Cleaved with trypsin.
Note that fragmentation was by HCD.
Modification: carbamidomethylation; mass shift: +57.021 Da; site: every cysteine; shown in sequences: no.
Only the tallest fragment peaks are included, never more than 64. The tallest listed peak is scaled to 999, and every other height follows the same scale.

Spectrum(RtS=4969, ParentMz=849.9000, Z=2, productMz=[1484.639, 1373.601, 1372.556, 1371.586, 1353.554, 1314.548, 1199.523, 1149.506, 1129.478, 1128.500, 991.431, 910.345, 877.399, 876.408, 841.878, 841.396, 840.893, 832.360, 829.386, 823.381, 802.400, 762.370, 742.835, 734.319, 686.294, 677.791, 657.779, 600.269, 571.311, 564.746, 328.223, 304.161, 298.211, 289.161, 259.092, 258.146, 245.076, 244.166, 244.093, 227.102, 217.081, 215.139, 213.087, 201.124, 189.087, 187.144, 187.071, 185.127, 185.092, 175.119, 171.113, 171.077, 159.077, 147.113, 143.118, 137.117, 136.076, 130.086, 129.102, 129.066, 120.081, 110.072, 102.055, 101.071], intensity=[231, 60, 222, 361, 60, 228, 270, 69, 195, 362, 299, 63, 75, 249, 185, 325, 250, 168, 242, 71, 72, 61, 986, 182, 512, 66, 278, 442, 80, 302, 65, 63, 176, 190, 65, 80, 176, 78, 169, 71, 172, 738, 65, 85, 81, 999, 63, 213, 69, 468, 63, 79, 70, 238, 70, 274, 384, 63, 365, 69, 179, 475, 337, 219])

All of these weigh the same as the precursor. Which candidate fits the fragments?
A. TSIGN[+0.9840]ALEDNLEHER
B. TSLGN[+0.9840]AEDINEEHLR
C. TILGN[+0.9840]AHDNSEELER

Answer: C

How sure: 0.99
Peaks accounted for:
- y1, 175.119
- y2, 304.161
- y6, 762.370
- y7, 876.408
- y8, 991.431
- y9, 1128.500
- y9++, 564.746
- y10, 1199.523
- y10++, 600.269
- y11, 1314.548
- y11++, 657.779
- y12, 1371.586
- y12++, 686.294
- y13, 1484.639
- y13++, 742.835
- b2, 215.139
- b3, 328.223
- b6, 571.311
- b8, 823.381
- y12-H2O, 1353.554
- y12-NH3++, 677.791
- y13-NH3++, 734.319
- a2, 187.144
- prec-H2O++, 840.893
- prec-NH3++, 841.396
- internal-LG-CO, 143.118
- internal-N[+0.9840]A-CO, 159.077
- internal-LG, 171.113
- internal-N[+0.9840]A, 187.071
- internal-SE-CO, 189.087
- internal-SE, 217.081
- internal-GN[+0.9840]A, 244.093
- internal-EE, 259.092
- Imm-E, 102.055
- Imm-H, 110.072